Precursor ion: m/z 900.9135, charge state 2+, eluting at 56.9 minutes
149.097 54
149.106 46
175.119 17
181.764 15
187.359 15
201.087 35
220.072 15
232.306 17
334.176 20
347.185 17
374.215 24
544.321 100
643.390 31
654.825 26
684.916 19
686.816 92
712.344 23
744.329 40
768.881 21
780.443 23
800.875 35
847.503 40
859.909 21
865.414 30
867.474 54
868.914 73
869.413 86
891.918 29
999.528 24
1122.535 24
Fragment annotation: 175.119 y1 +R, 374.215 y3 +QA, 544.321 y5 +GL, 643.390 y6 +V, 780.443 y7 +H, 867.474 y8 +S, 686.816 y13 2+, 744.329 y14 2+ +D, 800.875 y15 2+ +I, 201.087 b2 +AE, 868.914 p-CH4SO 2+, 891.918 p-H2O 2+, 869.413 p-CH4SO 2+ isotope
Hits:
  AEIDGEM[Oxidation]GDSHVGLQAR (confident, 99%)
Modified residues: oxidation on M7; Chemical formula: C72H117N23O29S; Theoretical neutral mass: 1799.8108 Da; Error: +0.9 ppm; Explained intensity: 60%; Bond coverage: 9 of 16; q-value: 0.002; Precursor neutral mass: 1799.812 Da; Order not fixed by the main ion series: A1-E2, G5-D9, G13-L14, Q15-A16

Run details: Sample conditions: material: cell lysate; treatment: vehicle (DMSO); time: 4 h. Cleavage enzyme: trypsin. Mass spectrometer: Orbitrap Fusion.